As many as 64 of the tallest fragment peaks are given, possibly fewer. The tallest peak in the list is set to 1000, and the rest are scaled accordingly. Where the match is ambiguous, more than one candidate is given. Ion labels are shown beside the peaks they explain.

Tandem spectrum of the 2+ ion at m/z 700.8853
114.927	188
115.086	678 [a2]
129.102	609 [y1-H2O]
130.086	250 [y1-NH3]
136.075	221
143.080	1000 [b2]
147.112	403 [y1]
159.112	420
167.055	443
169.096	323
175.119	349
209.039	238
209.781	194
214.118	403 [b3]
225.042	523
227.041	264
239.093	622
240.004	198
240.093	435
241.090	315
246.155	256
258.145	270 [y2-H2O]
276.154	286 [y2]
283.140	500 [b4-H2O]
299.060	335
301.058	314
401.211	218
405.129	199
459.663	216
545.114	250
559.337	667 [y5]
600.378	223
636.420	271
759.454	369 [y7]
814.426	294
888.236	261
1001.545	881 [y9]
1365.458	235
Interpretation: AAASVNQSLGLLEK
Probability correct: 0.99
Molecular formula: C60H105N17O21 | Theoretical neutral mass: 1399.7671 Da | Mass error: -7.9 ppm | Explained intensity: 45% | Bonds covered: 7 of 13 | Observed mass: 1399.756 Da | Residues whose order the peaks leave open: S4-V5, N6-Q7, S8-L9, G10-L12

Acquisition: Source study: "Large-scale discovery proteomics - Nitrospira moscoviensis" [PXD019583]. The sample comes from Nitrospira moscoviensis. Sample conditions: run type: fraction series; strain: M-1; genome: NZ_CP011801.1; material: cells; medium: NOB mineral salts medium with nitrite; setting: membrane bioreactor, steady state; extract: soluble protein fraction, high pH reversed-phase fractionated; fraction: high pH fraction 5. Enzyme used for proteolysis: trypsin. Measurements were performed with Q Exactive as the instrument.